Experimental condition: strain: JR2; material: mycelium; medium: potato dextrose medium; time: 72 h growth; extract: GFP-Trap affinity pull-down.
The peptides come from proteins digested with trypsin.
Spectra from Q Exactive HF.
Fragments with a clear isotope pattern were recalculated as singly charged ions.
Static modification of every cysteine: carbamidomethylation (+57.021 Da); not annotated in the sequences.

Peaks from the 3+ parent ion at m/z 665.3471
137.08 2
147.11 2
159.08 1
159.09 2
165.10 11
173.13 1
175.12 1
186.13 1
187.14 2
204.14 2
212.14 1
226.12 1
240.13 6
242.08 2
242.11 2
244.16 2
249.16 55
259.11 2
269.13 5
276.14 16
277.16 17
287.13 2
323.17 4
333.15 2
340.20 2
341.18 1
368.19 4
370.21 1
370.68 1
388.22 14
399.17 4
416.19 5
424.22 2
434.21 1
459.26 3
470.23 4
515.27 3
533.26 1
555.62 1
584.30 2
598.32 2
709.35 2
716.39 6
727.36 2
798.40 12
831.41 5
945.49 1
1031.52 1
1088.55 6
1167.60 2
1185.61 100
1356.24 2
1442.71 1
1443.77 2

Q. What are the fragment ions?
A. 147.11 [y1]; 204.14 [y2]; 388.22 [y4]; 459.26 [y5]; 716.39 [y7]; 831.41 [y8]; 1031.52 [y10]; 1088.55 [y11]; 1185.61 [y12]; 277.16 [b2]; 424.22 [b3]; 137.08 [y3-H2O 2+]; 370.21 [y4-H2O]; 1167.60 [y12-H2O]; 584.30 [y12-H2O 2+]; 945.49 [b9-H2O]; 249.16 [a2]; 159.08 [GT internal]; 242.11 [PGS internal]; 269.13 [QGT-H2O internal]; 276.14 [FQ internal]; 287.13 [QGT internal]; 341.18 [VPGS internal]; 434.21 [FQGT internal]; 470.23 [PGSID internal]; 598.32 [PGSIDK internal]

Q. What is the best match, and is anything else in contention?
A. YIFQGTVPGSIDKEAPSGK 99%

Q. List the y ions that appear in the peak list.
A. y1, y2, y4, y5, y7, y8, y10, y11 and y12.

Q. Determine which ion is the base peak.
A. What appears at m/z 1185.61 is y12, namely the last 12 residues (PGSIDKEAPSGK), charge 1+.